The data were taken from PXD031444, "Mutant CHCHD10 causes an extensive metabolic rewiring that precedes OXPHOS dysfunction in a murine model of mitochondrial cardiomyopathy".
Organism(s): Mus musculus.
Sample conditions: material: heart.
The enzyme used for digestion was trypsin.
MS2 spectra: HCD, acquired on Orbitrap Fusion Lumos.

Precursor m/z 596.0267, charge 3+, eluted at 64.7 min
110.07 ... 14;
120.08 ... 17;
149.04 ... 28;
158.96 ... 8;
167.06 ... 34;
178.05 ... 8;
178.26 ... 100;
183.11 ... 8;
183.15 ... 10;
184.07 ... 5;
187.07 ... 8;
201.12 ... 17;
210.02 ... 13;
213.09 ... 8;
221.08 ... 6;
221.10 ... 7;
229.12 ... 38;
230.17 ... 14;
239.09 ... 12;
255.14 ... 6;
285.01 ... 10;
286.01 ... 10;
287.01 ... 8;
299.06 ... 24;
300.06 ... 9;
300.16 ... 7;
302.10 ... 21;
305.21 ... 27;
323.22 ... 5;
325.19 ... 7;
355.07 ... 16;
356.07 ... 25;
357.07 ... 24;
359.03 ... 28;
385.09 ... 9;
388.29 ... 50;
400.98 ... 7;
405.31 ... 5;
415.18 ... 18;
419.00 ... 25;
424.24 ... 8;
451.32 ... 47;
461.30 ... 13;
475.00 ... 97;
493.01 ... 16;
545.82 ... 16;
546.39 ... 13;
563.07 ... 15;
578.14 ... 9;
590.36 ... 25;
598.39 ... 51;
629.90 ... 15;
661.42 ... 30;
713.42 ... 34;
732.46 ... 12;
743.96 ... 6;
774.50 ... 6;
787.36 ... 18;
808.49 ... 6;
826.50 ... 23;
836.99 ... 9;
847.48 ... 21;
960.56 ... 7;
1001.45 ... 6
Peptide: IDADLK[TMTpro]LDFK[TMTpro], probability 99%
Chemical formula: C70[13C]14H138N14[15N]4O23 | Error: +2.8 ppm | Share of listed intensity explained: 32% | Backbone bonds with an ion: 9 of 9 | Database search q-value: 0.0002 | Protein: GMP reductase 1 (Gmpr, Q9DCZ1) | Position in protein: 4-13 | Protein's organism: Mus musculus | Neutral mass: 1785.058 Da
Annotated peaks: F immonium at 120.08, a2 at 201.12, b2 at 229.12, b3 at 300.16, internal-DAD at 302.10, tag ion at 305.21, b4 at 415.18, y1 at 451.32, y2 at 598.39, y5++ at 629.90, internal-DLK[TMTpro] at 661.42, y3 at 713.42, internal-ADLK[TMTpro] at 732.46, y7++ at 743.96, internal-DLK[TMTpro]L at 774.50, y4-H2O at 808.49, y4 at 826.50, y9++ at 836.99, b6 at 960.56